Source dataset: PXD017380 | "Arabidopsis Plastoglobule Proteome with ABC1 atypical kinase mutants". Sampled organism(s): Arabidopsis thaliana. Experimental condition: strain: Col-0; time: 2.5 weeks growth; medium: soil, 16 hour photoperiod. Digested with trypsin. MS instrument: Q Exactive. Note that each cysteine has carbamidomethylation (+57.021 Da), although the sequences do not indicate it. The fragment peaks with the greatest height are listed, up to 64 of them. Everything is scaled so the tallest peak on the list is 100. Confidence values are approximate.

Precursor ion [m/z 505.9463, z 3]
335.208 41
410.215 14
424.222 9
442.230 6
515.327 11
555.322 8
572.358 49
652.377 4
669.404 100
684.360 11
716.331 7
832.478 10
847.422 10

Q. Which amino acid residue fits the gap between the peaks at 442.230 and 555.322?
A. The two peaks differ by 113.092; this matches leucine or isoleucine (L/I), residue mass 113.084.

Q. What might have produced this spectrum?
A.
1) PSKEIEYPGQVLR [0.99]

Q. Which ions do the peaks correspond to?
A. y6++ 335.208; b4-H2O 424.222; b4 442.230; y4 515.327; b5 555.322; y5 572.358; y6-NH3 652.377; y6 669.404; b6 684.360; y7 832.478; b7 847.422

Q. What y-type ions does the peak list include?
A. y4, y5, y6 and y7.

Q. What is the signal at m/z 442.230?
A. It is b4 at m/z 442.230: the first 4 residues (PSKE), charge 1+.